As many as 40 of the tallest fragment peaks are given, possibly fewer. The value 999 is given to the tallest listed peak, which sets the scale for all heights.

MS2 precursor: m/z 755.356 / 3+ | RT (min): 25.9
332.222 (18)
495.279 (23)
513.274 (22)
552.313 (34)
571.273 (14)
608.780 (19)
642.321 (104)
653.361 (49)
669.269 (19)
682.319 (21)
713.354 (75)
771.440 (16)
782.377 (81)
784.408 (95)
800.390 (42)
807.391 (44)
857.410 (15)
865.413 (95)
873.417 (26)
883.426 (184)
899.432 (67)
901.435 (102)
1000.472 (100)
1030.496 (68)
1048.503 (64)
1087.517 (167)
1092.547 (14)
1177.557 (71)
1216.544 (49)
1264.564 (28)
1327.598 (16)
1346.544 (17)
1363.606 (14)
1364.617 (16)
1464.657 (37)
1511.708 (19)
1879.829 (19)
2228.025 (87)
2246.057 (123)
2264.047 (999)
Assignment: RIDAGEASTFESTDMTGYKGK [99%]
Modifications: none | Matched intensity: 82% | Bond coverage: 13 of 20 | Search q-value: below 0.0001 | From protein: Susd and RagB outer membrane lipoprotein (SAMN05444388_10227, A0A1M5IBB6) | Neutral mass: 2263.046 Da | Order not fixed by the main ion series: R1-D3, A4-G5, G17-K21
Explained peaks: b5 at 513.274, y5 at 552.313, y11^2 at 608.780, b6 at 642.321, y6 at 653.361, y12^2 at 682.319, b7 at 713.354, b8-H2O at 782.377, y7 at 784.408, b8 at 800.390, b9-H2O at 883.426, y8 at 899.432, b9 at 901.435, y9 at 1000.472, b10-H2O at 1030.496, b10 at 1048.503, y10 at 1087.517, b11 at 1177.557, y11 at 1216.544, b12 at 1264.564, y12 at 1363.606, y12 isotope at 1364.617, y13 at 1464.657, y18 at 1879.829, precursor at 2264.047

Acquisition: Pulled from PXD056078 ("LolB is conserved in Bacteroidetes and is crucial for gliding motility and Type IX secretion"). The sample originates from Flavobacterium johnsoniae. Digestion: trypsin. Instrument = timsTOF Pro.